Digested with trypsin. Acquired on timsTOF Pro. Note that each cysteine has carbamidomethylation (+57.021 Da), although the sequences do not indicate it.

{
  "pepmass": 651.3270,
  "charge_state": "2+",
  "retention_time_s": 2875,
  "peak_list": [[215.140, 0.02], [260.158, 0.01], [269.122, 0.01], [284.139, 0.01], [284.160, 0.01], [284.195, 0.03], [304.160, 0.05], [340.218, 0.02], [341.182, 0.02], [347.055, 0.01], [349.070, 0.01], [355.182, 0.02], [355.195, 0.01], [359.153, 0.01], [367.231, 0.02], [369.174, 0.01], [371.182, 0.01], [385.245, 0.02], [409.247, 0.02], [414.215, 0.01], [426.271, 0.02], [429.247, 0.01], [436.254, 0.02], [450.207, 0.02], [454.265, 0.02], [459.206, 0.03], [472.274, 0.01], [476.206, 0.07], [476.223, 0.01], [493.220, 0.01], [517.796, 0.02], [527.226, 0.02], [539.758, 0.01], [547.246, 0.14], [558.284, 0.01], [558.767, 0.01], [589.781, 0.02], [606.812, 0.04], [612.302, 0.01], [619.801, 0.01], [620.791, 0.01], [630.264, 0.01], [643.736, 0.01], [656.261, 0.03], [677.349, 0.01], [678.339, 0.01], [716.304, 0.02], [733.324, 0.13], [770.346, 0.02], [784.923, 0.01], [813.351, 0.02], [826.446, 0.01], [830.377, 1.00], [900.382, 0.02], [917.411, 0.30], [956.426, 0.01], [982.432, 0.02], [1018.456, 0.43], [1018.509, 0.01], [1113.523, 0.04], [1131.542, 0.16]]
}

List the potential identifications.
#1 AVLTSPWAGDER | very strong, 99%

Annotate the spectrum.
215.140 (LT internal), 284.139 (PW internal), 284.195 (b3), 304.160 (y2), 367.231 (b4-H2O), 385.245 (b4), 450.207 (y8-H2O++), 454.265 (b5-H2O), 459.206 (y8++), 472.274 (b5), 476.206 (y4), 527.226 (PWAGD internal), 547.246 (y5), 716.304 (y6-NH3), 733.324 (y6), 813.351 (y7-NH3), 826.446 (b8), 830.377 (y7), 900.382 (y8-NH3), 917.411 (y8), 1018.456 (y9), 1113.523 (y10-H2O), 1131.542 (y10)

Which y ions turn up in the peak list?
y2, y4, y5, y6, y7, y8, y9 and y10.